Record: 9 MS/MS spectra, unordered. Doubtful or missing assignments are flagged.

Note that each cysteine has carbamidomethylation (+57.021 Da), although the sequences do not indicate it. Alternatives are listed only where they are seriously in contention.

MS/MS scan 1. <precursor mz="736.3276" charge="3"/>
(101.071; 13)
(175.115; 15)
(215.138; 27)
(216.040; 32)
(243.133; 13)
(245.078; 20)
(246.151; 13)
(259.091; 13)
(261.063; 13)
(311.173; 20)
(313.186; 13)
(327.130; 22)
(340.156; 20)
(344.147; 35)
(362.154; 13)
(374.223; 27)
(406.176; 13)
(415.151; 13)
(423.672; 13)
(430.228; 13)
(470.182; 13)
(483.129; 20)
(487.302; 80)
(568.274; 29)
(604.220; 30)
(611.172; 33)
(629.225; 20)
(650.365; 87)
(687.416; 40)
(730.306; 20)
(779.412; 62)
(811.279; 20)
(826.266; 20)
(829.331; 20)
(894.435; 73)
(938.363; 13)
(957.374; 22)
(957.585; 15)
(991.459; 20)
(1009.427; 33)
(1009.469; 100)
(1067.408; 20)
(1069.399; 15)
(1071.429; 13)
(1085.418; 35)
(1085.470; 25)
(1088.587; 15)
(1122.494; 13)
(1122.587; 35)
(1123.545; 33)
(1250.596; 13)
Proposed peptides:
* ELSQQY(+79.97)QQLDDEYLQAR (tentative)
* ELS(+79.97)QQYQQLDDEYLQAR (tentative)
The site of the modification is ambiguous.
From protein: PEP-dependent dihydroxyacetone kinase, phosphoryl donor subunit DhaM (dhaM, P37349)
Measured neutral mass: 2205.961 Da
Interpreted peaks for the first candidate: 101.071 is imm. Q, 215.138 is a2, 243.133 is b2, 245.078 is internal-DE, 313.186 is internal-LQA, 344.147 is internal-LDD, 487.302 is y4, 568.274 is b5-H2O, 650.365 is y5, 779.412 is y6, 894.435 is y7, 957.374 is b7, 991.459 is y8-H2O, 1009.469 is y8, 1067.408 is b8-H2O, 1085.418 is b8, 1250.596 is y10

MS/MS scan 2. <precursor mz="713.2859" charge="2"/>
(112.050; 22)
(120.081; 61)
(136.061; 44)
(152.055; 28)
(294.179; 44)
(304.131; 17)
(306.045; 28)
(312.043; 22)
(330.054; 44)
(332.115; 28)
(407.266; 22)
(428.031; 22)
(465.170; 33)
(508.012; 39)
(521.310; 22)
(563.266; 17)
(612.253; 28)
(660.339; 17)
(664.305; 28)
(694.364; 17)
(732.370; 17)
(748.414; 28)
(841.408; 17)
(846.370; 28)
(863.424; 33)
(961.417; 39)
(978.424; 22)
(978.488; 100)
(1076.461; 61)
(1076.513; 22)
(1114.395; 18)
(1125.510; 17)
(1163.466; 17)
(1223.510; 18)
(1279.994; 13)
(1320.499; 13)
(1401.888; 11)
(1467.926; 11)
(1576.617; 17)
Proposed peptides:
* DSFDDSS(+79.97)ANLFK (tentative)
* DSFDDS(+79.97)SANLFK (tentative)
The site of the modification is ambiguous.
From protein: PTS system mannitol-specific EIICBA component (mtlA, P00550)
Measured neutral mass: 1424.557 Da
Interpreted peaks for the first candidate: 120.081 is imm. F, 294.179 is y2, 407.266 is y3, 465.170 is b4, 521.310 is y4, 563.266 is y10-H3PO4(2+), 612.253 is y10(2+), 664.305 is precursor-H3PO4(2+), 748.414 is y7-H3PO4, 846.370 is y7, 863.424 is y8-H3PO4, 961.417 is y8, 1114.395 is b10-H2O, 1125.510 is y10-H3PO4, 1223.510 is y10

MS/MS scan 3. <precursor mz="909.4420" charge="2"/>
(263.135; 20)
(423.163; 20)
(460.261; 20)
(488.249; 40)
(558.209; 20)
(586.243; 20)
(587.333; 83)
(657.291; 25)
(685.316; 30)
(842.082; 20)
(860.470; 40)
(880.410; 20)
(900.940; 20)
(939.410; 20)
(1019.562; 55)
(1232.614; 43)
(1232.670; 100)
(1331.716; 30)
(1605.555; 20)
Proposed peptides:
* VYS(+79.97)GVVNSGDTVLNSVK (tentative)
Measured neutral mass: 1816.869 Da
Interpreted peaks: 263.135 is b2, 423.163 is internal-S(+79.97)GVV, 488.249 is b5-H3PO4, 900.940 is precursor-NH3(2+), 1232.670 is y12, 1331.716 is y13

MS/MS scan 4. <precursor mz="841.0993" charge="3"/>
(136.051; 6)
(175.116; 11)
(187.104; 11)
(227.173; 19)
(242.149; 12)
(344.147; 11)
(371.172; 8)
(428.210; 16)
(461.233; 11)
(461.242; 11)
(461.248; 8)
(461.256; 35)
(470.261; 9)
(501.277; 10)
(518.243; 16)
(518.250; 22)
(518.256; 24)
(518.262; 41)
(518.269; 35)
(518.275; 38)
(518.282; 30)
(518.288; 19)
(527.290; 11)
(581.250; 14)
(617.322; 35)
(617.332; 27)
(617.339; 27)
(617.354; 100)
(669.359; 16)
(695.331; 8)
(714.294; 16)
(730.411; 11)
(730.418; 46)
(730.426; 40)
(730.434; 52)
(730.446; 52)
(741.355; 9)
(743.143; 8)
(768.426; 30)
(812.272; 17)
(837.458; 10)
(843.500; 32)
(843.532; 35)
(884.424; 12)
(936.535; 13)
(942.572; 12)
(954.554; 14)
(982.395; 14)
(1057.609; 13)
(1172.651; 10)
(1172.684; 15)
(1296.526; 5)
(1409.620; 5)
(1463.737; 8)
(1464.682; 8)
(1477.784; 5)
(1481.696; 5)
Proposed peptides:
* VALQDAGLSVS(+79.97)DIDDVILVGGQTR (tentative)
* VALQDAGLS(+79.97)VSDIDDVILVGGQTR (speculative)
The site of the modification is ambiguous.
From protein: Chaperone protein DnaK (dnaK, P0A6Z0)
Measured neutral mass: 2520.276 Da
Interpreted peaks for the first candidate: 175.116 is y1, 242.149 is internal-AGL, 344.147 is internal-DID, 461.248 is y4, 518.269 is y5, 527.290 is b5, 617.339 is y6, 730.418 is y7, 768.426 is b8, 837.458 is b9-H2O, 843.500 is y8, 942.572 is y9, 1057.609 is y10, 1464.682 is b14, 1481.696 is b15-H3PO4

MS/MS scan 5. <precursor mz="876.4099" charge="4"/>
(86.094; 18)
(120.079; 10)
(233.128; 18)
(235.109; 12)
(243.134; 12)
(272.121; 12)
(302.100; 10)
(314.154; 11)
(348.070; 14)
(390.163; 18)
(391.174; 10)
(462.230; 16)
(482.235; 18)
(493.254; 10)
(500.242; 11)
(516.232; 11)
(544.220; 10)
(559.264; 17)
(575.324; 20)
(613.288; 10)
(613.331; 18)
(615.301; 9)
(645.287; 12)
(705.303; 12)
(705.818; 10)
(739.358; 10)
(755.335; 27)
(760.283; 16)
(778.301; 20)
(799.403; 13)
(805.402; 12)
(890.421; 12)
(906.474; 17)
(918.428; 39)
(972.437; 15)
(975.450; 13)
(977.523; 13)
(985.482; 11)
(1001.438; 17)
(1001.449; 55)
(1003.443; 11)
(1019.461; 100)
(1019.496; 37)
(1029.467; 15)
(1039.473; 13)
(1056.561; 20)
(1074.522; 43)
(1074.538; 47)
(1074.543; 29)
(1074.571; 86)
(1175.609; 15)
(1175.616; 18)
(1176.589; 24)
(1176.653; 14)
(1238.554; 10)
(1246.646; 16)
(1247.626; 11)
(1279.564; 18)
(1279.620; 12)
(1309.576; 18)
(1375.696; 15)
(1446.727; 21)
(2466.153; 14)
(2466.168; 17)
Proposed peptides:
* DFIQHNYTPYEGDESFLAEATPATTELWEK (good)
Formula: C159H224N36O54
Monoisotopic mass: 3501.5889 Da
Intensity explained: 47%
From protein: PFL-like enzyme TdcE (tdcE, P42632)
Measured neutral mass: 3501.610 Da
Interpreted peaks: 86.094 is imm. L/I, 120.079 is imm. F, 235.109 is a2, 243.134 is internal-EL, 302.100 is internal-EGD, 462.230 is y3, 493.254 is internal-IQHN, 500.242 is internal-PATTE, 575.324 is y4, 615.301 is y11-NH3(2+), 755.335 is b6, 805.402 is y6, 890.421 is a7, 906.474 is y7, 918.428 is b7, 1001.449 is b8-H2O, 1019.461 is b8, 1019.496 is y18(2+), 1039.473 is y19-NH3(2+), 1056.561 is y9-H2O, 1074.543 is y9, 1175.609 is y10, 1246.646 is y11, 1279.564 is b10, 1375.696 is y12, 1446.727 is y13, 2466.153 is y22-H2O

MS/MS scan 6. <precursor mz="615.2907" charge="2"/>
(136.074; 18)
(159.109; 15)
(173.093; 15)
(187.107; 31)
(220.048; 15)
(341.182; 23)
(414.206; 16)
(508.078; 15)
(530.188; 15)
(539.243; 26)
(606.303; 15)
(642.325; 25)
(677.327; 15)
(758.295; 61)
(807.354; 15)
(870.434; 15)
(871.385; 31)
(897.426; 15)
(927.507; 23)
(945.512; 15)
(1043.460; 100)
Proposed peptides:
* SVTAIDISS(+79.97)EK (tentative)
* SVTAIDIS(+79.97)SEK (tentative)
The site of the modification is ambiguous.
From protein: Galactitol 1-phosphate 5-dehydrogenase (gatD, P0A9S4)
Measured neutral mass: 1228.567 Da
Interpreted peaks for the first candidate: 173.093 is internal-TA, 187.107 is b2, 341.182 is b4-H2O, 530.188 is y4, 758.295 is y6, 871.385 is y7, 1043.460 is y9

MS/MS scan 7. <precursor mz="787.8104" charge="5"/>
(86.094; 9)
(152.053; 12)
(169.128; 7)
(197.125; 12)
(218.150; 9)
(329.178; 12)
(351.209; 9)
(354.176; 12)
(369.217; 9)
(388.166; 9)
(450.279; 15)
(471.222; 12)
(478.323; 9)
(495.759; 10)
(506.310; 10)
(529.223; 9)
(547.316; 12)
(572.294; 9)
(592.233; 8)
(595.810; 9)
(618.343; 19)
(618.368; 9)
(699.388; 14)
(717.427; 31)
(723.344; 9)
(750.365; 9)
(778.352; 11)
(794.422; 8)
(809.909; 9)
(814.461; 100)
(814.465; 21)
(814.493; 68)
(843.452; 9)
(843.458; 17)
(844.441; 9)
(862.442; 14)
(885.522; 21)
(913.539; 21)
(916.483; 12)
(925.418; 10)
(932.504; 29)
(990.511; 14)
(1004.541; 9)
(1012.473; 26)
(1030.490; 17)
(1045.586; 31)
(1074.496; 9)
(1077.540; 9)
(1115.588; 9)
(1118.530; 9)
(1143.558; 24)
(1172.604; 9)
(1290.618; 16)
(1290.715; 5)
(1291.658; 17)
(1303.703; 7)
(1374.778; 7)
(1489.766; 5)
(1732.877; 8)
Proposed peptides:
* AIAHLGGS(+79.97)ATAIFPAGGATGEHLVSLLADENVPVATVEAK (fair)
* AIAHLGGSAT(+79.97)AIFPAGGATGEHLVSLLADENVPVATVEAK (speculative)
The site of the modification is ambiguous.
From protein: ATP-dependent 6-phosphofructokinase isozyme 2 (pfkB, P06999)
Measured neutral mass: 3934.016 Da
Interpreted peaks for the first candidate: 86.094 is imm. L/I, 218.150 is y2, 329.178 is y3-H2O, 354.176 is internal-PAGGA, 369.217 is internal-PVAT, 471.222 is b10-H2O(2+), 506.310 is b5, 547.316 is y5, 618.343 is y6, 717.427 is y7, 814.465 is y8, 913.539 is y9, 932.504 is b11-H3PO4, 1012.473 is b11-H2O, 1030.490 is b11, 1045.586 is b12-H3PO4, 1143.558 is b12, 1290.618 is b13

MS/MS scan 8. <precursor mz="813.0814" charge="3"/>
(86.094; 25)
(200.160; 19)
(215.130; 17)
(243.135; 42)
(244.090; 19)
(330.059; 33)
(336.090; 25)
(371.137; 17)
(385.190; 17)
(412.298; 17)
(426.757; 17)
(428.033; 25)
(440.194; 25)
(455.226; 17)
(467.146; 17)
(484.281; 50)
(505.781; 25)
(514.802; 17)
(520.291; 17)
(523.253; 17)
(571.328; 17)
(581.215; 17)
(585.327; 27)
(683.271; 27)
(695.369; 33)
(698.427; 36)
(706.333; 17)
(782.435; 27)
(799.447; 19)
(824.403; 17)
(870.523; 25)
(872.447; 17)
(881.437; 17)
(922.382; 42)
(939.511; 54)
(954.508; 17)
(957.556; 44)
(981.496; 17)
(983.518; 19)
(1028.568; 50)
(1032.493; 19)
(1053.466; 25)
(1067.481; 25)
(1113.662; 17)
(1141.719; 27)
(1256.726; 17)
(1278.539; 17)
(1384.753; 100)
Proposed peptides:
* RIVDTLTASALNEPS(+79.97)AMAAALEL (good)
Formula: C101H174N27O38PS
Monoisotopic mass: 2436.1971 Da
Intensity explained: 46%
From protein: Malonyl CoA-acyl carrier protein transacylase (fabD, Q8X8I7)
Measured neutral mass: 2436.222 Da
Interpreted peaks: 86.094 is imm. L/I, 243.135 is y2-H2O, 244.090 is internal-NE, 426.757 is b8-H2O(2+), 484.281 is b4, 505.781 is b10-H2O(2+), 571.328 is b11(2+), 585.327 is b5, 698.427 is b6, 782.435 is b7-NH3, 939.511 is b9-H2O, 983.518 is b20-H3PO4(2+), 1028.568 is b10, 1032.493 is b20(2+), 1053.466 is y10, 1278.539 is y12-H2O, 1384.753 is b13

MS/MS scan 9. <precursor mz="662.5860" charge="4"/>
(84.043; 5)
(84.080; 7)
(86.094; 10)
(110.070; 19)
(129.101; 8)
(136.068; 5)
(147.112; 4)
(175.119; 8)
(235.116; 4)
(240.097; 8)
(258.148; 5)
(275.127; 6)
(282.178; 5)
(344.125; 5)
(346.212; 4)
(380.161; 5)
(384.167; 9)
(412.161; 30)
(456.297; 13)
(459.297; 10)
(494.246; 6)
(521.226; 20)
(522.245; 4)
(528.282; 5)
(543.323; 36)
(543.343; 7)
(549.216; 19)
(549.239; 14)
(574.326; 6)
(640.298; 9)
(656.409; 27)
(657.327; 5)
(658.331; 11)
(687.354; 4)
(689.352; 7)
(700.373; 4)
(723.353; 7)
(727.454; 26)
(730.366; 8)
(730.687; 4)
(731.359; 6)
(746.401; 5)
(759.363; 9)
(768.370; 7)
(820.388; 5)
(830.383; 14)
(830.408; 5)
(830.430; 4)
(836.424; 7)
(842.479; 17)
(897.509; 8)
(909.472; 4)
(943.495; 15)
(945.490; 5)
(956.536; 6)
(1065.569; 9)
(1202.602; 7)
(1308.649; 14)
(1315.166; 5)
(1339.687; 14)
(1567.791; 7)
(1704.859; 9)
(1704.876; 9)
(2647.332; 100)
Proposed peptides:
* (-17.03)-QYHHPLAIHLDHHTKFDDIAQK (firm)
Formula: C121H175N35O33
Monoisotopic mass: 2646.3092 Da
Intensity explained: 57%
From protein: D-tagatose-1,6-bisphosphate aldolase subunit GatY (gatY, P0C8J6)
Measured neutral mass: 2646.315 Da
Interpreted peaks: 84.043 is a1, 84.080 is imm. K-NH3, 86.094 is imm. L/I, 110.070 is imm. H, 147.112 is y1, 258.148 is y2-NH3, 346.212 is y3, 384.167 is a3, 412.161 is b3, 459.297 is y4, 521.226 is a4, 549.216 is b4, 574.326 is y5, 658.331 is precursor-NH3(4+), 689.352 is y6, 700.373 is y18(3+), 723.353 is b12(2+), 730.366 is b18(3+), 759.363 is b6, 830.383 is b7, 836.424 is y7, 909.472 is y15(2+), 943.495 is b8, 1065.569 is y9, 1202.602 is y10, 1308.649 is b11, 1339.687 is y11, 1567.791 is y13, 1704.859 is y14, 2647.332 is precursor

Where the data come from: Sample: Escherichia coli. The peptides come from proteins digested with trypsin. Instrument of acquisition: TripleTOF 5600.